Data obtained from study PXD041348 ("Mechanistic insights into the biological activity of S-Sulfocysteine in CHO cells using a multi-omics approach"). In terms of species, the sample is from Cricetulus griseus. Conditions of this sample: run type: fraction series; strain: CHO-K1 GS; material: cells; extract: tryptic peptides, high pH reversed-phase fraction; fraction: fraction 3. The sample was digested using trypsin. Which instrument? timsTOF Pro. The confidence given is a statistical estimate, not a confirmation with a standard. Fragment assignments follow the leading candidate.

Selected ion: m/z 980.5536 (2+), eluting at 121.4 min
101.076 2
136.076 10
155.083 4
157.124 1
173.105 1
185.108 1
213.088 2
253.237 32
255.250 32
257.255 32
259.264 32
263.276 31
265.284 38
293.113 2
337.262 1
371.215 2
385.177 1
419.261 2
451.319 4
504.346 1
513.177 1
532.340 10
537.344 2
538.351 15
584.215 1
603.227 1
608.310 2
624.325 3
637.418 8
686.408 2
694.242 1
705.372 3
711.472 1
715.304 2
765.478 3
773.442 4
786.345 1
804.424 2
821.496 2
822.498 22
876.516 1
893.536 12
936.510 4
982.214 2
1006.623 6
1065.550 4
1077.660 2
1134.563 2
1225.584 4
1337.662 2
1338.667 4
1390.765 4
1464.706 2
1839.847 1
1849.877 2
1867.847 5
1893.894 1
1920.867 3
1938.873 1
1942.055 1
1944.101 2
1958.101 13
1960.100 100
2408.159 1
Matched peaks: 451.319 -> y1 | 711.472 -> y3 | 705.372 -> b4 | 1960.100 -> precursor | 136.076 -> Imm-Y
Best candidate: (tmtpro)-TSPDGPYQVFLK(tmtpro) - very likely, 90%
Mods: a TMTpro tag on the N-terminus and a TMTpro tag on K12; Molecular formula: C79[13C]14H144N16[15N]4O25; Theoretical neutral mass: 1959.0963 Da; Backbone bonds with an ion: 3 of 11; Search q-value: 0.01; Stretches of unproven order: T1-D4, G5-V9, F10-L11